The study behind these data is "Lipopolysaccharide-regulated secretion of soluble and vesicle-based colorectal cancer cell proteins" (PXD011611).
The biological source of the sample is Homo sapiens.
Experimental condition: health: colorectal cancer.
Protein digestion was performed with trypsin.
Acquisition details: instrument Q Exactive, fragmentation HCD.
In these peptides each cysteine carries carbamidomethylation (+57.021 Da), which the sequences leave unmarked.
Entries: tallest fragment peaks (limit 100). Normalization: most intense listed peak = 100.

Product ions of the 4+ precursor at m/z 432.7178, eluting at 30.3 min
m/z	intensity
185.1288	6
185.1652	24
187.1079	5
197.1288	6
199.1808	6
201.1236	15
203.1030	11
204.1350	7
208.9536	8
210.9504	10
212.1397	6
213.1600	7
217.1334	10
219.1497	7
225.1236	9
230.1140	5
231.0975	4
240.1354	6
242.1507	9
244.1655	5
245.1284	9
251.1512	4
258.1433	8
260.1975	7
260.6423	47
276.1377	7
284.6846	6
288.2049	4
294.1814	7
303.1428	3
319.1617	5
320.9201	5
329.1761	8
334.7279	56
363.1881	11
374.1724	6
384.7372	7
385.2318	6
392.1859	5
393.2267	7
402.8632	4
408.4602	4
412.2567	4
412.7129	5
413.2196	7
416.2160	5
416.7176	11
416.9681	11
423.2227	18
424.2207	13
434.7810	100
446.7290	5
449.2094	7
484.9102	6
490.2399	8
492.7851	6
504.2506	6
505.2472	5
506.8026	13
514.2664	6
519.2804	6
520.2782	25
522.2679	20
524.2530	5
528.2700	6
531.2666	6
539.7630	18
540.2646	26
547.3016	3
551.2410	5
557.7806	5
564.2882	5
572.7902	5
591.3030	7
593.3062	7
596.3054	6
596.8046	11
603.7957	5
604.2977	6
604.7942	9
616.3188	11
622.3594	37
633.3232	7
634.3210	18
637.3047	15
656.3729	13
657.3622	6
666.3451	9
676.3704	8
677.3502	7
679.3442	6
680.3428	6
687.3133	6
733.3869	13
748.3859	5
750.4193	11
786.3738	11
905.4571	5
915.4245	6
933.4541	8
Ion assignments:
423.2227: y3
520.2782: y4
260.6423: y4^2+
329.1761: y5^2+
786.3738: y6
915.4245: y7
603.7957: y9^2+
402.8632: y9^3+
276.1377: b2
522.2679: b4
604.7942: b9^2+
484.9102: b11^3+
258.1433: y2-H2O
449.2094: y7-H2O^2+
212.1397: b2-CH4SO
203.1030: b3-H2O^2+
505.2472: b4-NH3
416.7176: p-CH4SO^4+
416.9681: p-CH4SO^4+ iso1
604.2977: y9^2+ iso1
Likeliest peptide: M[+15.9949]KFVYKEEHPFEK - almost certain, 99%
Modified residues: oxidation on M1
Monoisotopic mass: 1726.8389 Da
From protein: Gamma-aminobutyric acid receptor-associated protein (GABARAP, O95166)